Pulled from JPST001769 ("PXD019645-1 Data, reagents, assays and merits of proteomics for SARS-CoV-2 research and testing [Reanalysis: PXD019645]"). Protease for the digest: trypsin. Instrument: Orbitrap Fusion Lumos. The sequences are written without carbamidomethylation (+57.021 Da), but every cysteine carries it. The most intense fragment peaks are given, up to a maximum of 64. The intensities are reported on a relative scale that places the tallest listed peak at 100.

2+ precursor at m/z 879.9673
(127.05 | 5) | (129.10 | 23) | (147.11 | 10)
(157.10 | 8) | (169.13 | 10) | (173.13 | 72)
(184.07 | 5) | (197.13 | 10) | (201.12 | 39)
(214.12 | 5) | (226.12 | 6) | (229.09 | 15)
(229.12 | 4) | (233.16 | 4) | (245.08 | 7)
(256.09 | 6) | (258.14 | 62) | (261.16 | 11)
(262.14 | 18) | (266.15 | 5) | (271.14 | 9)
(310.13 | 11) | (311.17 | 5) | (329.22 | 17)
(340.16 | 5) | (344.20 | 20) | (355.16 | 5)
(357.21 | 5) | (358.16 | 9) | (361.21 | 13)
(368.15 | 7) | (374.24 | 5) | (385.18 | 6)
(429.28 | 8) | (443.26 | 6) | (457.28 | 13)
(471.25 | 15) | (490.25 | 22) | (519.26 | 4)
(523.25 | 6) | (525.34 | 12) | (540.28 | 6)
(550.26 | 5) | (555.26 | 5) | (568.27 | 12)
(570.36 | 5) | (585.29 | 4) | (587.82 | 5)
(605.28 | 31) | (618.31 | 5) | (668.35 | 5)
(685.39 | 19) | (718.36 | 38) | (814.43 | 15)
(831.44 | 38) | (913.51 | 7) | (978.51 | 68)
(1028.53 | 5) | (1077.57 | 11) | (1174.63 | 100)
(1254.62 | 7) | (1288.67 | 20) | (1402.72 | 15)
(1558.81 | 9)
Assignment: TVGVNNPVFLLDEVDK
Chance of being right: 99%
Next best: -
Error: +0.0 ppm; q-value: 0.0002; Order not shown by the fragments: T1-V2
Identified fragments: y(1) at 147.11, y(2) at 262.14, y(3) at 361.21, y(4) at 490.25, y(5) at 605.28, y(6) at 718.36, y(7) at 831.44, y(8) at 978.51, y(9) at 1077.57, y(10) at 1174.63, y(10)++ at 587.82, y(11) at 1288.67, y(12) at 1402.72, y(14) at 1558.81, b(2) at 201.12, b(3) at 258.14, b(4) at 357.21, y(1)-H2O at 129.10, b(6)-NH3 at 568.27, a(2) at 173.13, a(4) at 329.22, internal VG at 157.10, internal PV-CO at 169.13, internal PV at 197.13, internal VN at 214.12, internal NN at 229.09, internal LD at 229.12, internal FL-CO at 233.16, internal DE at 245.08, internal FL at 261.16, internal GVN at 271.14, internal NPV at 311.17, internal PVF at 344.20, internal LDE at 358.16, internal FLL at 374.24, internal GVNN at 385.18, internal PVFL at 457.28, internal LLDE at 471.25, internal PVFLL at 570.36, internal PVFLLD at 685.39